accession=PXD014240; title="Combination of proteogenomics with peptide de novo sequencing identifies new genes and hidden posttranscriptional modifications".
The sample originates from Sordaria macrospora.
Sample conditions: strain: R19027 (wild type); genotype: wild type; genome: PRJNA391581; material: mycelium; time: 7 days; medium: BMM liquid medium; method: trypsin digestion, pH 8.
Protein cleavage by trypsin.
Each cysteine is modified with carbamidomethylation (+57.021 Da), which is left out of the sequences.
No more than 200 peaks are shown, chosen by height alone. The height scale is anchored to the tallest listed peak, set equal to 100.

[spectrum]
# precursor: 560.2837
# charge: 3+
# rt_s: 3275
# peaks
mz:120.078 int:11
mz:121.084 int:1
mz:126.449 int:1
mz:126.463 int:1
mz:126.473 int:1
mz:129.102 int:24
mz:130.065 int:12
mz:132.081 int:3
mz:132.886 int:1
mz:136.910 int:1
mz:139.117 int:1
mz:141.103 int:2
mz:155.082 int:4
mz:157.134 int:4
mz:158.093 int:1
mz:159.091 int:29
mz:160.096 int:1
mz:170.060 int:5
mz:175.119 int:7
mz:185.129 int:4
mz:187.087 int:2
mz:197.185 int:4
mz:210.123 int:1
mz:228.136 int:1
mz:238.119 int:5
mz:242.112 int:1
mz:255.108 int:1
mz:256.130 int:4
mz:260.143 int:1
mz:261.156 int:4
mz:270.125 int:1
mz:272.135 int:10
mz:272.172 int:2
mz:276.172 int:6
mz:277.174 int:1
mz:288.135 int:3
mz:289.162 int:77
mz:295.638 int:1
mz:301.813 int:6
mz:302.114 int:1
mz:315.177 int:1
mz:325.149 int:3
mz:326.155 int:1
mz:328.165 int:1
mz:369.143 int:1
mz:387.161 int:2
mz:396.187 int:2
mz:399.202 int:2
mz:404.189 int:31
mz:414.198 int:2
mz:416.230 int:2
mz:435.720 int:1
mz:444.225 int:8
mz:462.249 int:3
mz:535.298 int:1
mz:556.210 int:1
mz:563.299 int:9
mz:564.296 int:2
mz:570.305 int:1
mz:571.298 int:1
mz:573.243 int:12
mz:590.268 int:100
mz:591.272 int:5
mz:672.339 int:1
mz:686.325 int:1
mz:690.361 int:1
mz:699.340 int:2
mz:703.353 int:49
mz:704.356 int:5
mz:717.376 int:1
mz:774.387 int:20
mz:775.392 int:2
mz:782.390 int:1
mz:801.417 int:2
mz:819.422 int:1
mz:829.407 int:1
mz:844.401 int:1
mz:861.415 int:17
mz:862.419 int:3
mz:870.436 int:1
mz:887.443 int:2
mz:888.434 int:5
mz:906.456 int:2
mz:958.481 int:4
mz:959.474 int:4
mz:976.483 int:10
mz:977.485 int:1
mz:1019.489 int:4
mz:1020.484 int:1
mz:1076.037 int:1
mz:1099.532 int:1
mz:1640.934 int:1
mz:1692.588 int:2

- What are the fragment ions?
  y1 +R 175.119 | y2 +N 289.162 | y3 +D 404.189 | y4 +W 590.268 | y4^2 295.638 | y5 +L 703.353 | y6 +A 774.387 | y7 +S 861.415 | y9 +GT 1019.489 | b2 +FK 276.172 | b3 +W 462.249 | b4 +T 563.299 | b6 +PG 717.376 | b9 +TSA 976.483 | y1-NH3 158.093 | y2-NH3 272.135 | y3-NH3 387.161 | y4-NH3 573.243 | y5-NH3 686.325 | y7-NH3 844.401 | b8-H2O 887.443 | b8-H2O^2 444.225 | b9-H2O 958.481 | internal-PG 155.082 | internal-AL-CO 157.134 | internal-AL 185.129 | internal-TPG-H2O 238.119 | internal-TPG 256.130 | internal-WT-H2O 270.125 | internal-WT 288.135 | internal-WD 302.114 | internal-PGTSA 414.198 | internal-KWT 416.230 | imm(W) 159.091 | imm(W) iso1 160.096 | b2 iso1 277.174 | y4 iso1 591.272 | y5 iso1 704.356 | y6 iso1 775.392 | y7 iso1 862.419 | b9 iso1 977.485 | y9 iso1 1020.484

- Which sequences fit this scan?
  FKWTPGTSALWDNR
Confidence: 0.98
Next best: n/a

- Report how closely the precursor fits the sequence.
  The error is +1.7 ppm relative to the theoretical m/z of 560.2827.

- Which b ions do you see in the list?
  b2, b3, b4, b6 and b9.

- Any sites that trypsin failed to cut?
  Yes, 1; the enzyme did not cut after K2.